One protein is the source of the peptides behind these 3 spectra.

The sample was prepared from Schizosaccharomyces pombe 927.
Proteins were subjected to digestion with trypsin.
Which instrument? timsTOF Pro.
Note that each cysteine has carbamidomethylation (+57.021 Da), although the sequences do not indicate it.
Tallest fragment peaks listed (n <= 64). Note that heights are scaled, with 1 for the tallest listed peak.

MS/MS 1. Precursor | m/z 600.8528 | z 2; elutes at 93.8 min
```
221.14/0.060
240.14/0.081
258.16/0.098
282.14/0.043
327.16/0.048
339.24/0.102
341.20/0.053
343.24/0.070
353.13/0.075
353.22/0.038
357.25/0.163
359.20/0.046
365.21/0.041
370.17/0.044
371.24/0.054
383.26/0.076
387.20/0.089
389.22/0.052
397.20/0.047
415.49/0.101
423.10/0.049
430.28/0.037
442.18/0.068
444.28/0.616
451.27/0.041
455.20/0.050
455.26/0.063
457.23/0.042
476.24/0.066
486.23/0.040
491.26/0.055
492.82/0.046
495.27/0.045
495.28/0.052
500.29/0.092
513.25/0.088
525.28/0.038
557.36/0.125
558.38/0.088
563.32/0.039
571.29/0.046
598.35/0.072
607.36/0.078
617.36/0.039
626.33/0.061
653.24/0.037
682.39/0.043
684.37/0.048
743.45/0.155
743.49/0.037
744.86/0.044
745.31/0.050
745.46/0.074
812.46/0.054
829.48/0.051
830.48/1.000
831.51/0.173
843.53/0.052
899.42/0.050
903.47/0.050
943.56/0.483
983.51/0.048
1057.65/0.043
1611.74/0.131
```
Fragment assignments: 240.14 [b3-H2O], 353.22 [b4-H2O], 357.25 [y3], 387.20 [int LSW], 444.28 [y4], 500.29 [int ILSW], 557.36 [y5], 626.33 [b6-H2O], 743.45 [y6], 812.46 [y7-H2O], 830.48 [y7], 943.56 [y8]
Proposed sequence: GSILSWISPLK - secure

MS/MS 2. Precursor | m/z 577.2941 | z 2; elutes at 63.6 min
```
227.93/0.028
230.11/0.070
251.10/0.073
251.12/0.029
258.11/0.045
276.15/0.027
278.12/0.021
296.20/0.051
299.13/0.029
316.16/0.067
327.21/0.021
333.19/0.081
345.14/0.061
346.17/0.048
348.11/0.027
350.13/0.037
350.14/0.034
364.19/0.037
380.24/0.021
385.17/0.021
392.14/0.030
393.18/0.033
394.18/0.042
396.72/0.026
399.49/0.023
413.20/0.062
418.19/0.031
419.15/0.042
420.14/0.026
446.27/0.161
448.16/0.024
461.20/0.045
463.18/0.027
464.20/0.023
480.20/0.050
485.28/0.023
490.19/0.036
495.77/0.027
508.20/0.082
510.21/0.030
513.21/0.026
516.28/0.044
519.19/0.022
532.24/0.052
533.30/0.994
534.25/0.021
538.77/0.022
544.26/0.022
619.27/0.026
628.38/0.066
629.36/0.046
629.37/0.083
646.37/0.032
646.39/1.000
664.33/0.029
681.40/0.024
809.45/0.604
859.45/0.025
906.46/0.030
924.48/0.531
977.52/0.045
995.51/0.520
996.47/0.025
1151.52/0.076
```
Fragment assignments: 230.11 [b3], 258.11 [int AAD], 316.16 [y3-NH3], 333.19 [y3], 345.14 [b4], 346.17 [int YLS-H2O], 364.19 [int YLS], 446.27 [y4], 490.19 [b5-H2O], 508.20 [b5], 516.28 [y5-NH3], 533.30 [y5], 628.38 [y6-H2O], 629.36 [y6-NH3], 646.39 [y6], 809.45 [y7], 906.46 [y8-H2O], 924.48 [y8], 977.52 [y9-H2O], 995.51 [y9]
Proposed sequence: SAADYLSLASR - secure

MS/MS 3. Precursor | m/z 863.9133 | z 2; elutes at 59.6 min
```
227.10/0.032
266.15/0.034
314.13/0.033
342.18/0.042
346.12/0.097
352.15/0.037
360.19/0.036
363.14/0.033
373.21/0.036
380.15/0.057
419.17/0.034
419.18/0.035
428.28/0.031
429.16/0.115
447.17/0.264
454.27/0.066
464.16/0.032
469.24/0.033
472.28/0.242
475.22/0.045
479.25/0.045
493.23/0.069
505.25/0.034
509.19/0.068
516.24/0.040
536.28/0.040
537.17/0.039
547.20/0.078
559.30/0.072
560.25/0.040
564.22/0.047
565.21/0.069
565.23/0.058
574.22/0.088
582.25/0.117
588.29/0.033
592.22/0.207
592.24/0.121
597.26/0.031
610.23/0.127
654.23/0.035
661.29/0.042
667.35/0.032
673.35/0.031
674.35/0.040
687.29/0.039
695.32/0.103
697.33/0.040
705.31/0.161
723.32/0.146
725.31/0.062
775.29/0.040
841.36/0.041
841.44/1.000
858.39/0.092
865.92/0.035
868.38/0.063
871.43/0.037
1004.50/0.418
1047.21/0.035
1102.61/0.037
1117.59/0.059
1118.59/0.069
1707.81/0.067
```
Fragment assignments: 227.10 [int PE], 314.13 [int SPE], 346.12 [b3], 380.15 [int DTY], 429.16 [b4-H2O], 447.17 [b4], 454.27 [y4-H2O], 472.28 [y4], 493.23 [int DTYL], 509.19 [int EDTY], 559.30 [y5], 592.22 [b5-H2O], 610.23 [b5], 673.35 [y6], 705.31 [b6-H2O], 723.32 [b6], 841.44 [y8], 868.38 [b7-H2O], 1004.50 [y9], 1117.59 [y10], 1118.59 [y10 iso1]
Proposed sequence: TEDTYLYPANSPEVK - secure

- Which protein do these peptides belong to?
  Uncharacterized protein C115.02c (SPBC115.02c, O42895).

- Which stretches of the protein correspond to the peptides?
  GSILSWISPLK (87-97), TEDTYLYPANSPEVK (273-287), SAADYLSLASR (339-349).

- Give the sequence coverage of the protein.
  37 out of 454 residues (8%).